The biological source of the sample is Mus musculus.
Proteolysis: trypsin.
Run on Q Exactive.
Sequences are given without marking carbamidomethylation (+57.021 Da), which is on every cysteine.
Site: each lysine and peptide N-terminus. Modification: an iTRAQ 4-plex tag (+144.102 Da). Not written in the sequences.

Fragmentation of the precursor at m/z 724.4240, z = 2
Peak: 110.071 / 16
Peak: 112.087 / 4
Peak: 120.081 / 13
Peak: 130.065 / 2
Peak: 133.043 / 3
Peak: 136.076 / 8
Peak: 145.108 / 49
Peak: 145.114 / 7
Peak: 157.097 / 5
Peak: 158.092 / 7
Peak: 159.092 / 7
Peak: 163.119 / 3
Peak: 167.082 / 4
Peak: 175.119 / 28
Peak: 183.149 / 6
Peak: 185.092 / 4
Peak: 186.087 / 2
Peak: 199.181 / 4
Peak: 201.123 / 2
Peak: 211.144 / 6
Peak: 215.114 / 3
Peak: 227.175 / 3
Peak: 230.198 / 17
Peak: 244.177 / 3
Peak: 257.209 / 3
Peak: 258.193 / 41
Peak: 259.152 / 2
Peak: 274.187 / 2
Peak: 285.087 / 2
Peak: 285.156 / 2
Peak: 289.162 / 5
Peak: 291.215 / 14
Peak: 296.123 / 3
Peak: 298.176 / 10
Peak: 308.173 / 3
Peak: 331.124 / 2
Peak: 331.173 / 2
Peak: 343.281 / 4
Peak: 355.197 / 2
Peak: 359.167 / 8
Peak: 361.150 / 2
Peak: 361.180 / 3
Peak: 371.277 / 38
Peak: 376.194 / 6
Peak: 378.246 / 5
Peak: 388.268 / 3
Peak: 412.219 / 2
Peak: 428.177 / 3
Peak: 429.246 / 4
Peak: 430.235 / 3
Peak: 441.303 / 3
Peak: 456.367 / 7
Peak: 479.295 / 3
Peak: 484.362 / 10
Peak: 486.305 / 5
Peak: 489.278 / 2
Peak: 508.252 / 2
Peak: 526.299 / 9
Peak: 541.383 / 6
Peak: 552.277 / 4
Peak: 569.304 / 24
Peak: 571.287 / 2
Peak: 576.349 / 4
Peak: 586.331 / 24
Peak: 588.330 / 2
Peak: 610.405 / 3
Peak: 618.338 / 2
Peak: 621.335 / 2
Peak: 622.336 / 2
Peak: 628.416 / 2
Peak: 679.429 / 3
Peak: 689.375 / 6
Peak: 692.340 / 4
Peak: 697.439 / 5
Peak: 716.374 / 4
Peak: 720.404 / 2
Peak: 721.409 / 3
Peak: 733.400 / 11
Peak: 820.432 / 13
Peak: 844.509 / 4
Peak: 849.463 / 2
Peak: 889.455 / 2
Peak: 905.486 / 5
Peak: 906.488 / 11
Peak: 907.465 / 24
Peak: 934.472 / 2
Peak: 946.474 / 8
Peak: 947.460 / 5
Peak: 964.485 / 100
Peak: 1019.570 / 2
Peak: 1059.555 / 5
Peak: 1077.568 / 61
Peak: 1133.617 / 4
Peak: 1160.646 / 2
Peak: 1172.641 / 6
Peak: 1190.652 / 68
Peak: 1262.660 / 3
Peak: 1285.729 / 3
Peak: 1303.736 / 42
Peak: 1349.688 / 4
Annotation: {"imm(R-NH3)": 112.087, "imm(F)": 120.081, "tag ion": 145.108, "y1-NH3": 158.092, "y1": 175.119, "int PL-CO": 183.149, "int LI-CO": 199.181, "int LS": 201.123, "int PL": 211.144, "y2-NH3": 215.114, "int LI": 227.175, "a1": 230.198, "b1": 258.193, "y6-NH3^2": 285.156, "y3": 289.162, "int PLS": 298.176, "a2": 343.281, "int PLSG": 355.197, "y4-NH3": 359.167, "b2": 371.277, "y4": 376.194, "int PLSGG": 412.219, "a3": 456.367, "b3": 484.362, "y5": 489.278, "b4": 541.383, "y6-NH3": 569.304, "y6": 586.331, "b5-H2O": 610.405, "b5": 628.416, "b6-H2O": 697.439, "y7-NH3": 716.374, "y7": 733.400, "y8": 820.432, "b7-H2O": 844.509, "y9-H2O": 889.455, "y9": 907.465, "y10-H2O": 946.474, "y10-NH3": 947.460, "y10": 964.485, "y11-H2O": 1059.555, "y11": 1077.568, "y12-H2O": 1172.641, "y12": 1190.652}
Proposed peptide: ILIGSSFPLSGGR
Confidence: near certain, 99%
Modifications: only the fixed ones
Elemental formula: C63[13C]3H110N17[15N]O18
Monoisotopic mass: 1446.8316 Da
Cleavages seen: 11 of 12
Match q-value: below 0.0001
Protein: Protein-arginine deiminase type-2 (Padi2, Q08642)
Residues: 437-449
Taxon: Mus musculus
Neutral mass: 1446.833 Da
Order not fixed by the main ion series: none